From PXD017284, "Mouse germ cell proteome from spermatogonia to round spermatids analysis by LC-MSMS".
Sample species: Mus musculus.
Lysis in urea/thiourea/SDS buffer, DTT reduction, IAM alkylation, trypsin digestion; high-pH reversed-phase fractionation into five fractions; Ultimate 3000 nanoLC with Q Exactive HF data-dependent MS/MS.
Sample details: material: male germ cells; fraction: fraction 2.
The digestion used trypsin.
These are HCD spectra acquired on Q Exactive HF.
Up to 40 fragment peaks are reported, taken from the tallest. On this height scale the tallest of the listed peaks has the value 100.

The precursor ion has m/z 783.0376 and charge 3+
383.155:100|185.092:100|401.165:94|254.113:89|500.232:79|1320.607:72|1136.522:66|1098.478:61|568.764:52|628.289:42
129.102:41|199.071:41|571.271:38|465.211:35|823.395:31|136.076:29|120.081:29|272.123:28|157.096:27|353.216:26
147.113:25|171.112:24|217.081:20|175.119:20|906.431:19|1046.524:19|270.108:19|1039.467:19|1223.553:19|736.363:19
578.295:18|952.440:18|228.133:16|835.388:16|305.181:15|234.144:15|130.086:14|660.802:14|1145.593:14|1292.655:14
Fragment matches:
147.11: y1 +K
234.14: y2 +S
305.18: y3 +A
465.21: y4 +C[Carbamidomethyl]
578.30: y5 +L
736.36: y7 +SA
823.40: y8 +S
952.44: y9 +E
1039.47: y10 +S
1136.52: y11 +P
568.76: y11²⁺
1223.55: y12 +S
1320.61: y13 +P
660.80: y13²⁺
185.09: b2 +[Acetyl]-AA
272.12: b3 +S
401.17: b4 +E
500.23: b5 +V
571.27: b6 +A
628.29: b7 +G
129.10: y1-H2O
130.09: y1-NH3
254.11: b3-H2O
383.16: b4-H2O
157.10: a2
171.11: internal VA
199.07: internal SE-H2O
217.08: internal SE
228.13: internal VAG
Proposed peptides:
- [Acetyl]-AASEVAGLGAGTPSPSESSALC[Carbamidomethyl]ASK 99%
Mods: acetylation on the N-terminus and carbamidomethylation on C22; Chemical formula: C96H159N27O39S; Monoisotopic mass: 2346.1009 Da; Error: -4.2 ppm; Share of listed intensity explained: 81%; Source protein: RING finger protein 214 (Rnf214, Q8BFU3); Residues: 2-26; Protein's organism: Mus musculus; Observed mass: 2346.091 Da; Stretches of unproven order: A1-A2, L8-T12, S19-A20